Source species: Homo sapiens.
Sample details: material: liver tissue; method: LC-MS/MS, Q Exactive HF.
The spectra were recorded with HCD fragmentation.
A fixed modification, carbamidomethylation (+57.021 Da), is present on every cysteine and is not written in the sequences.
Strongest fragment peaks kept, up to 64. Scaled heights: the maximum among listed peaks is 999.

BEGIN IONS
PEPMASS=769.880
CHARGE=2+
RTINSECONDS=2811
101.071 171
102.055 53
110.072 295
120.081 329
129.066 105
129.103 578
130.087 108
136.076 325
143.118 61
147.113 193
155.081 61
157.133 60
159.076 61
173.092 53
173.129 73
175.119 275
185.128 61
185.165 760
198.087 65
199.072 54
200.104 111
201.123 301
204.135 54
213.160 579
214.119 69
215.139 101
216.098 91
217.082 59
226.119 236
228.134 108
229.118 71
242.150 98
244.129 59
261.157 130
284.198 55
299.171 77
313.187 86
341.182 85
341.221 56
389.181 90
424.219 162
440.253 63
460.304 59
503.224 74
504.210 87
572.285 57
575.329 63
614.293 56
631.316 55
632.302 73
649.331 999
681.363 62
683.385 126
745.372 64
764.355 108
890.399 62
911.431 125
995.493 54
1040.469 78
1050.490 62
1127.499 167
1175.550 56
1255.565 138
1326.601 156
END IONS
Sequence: VLAGASEFDPQYNK
Probability correct: 0.99
Also possible: none
Modified residues: none
Elemental formula: C69H103N17O23
Intensity explained: 73%
Protein: Translocation protein SEC63 homolog (SEC63, Q9UGP8)
Taxon: Homo sapiens
Observed mass: 1537.745 Da
Ion assignments:
147.113	y1
261.157	y2
424.219	y3
649.331	y5
764.355	y6
911.431	y7
1040.469	y8
1127.499	y9
1255.565	y11
1326.601	y12
213.160	b2
284.198	b3
341.221	b4
129.103	y1-H2O
130.087	y1-NH3
244.129	y2-NH3
632.302	y5-NH3
185.165	a2
129.066	int AG
157.133	int LA-CO
159.076	int AS
185.128	int LA
198.087	int GAS-H2O
199.072	int SE-H2O
200.104	int AGA
216.098	int GAS
217.082	int SE
226.119	int PQ
242.150	int LAG
313.187	int LAGA
389.181	int PQY
503.224	int PQYN
504.210	int DPQY
101.071	imm. Q
102.055	imm. E
120.081	imm. F
136.076	imm. Y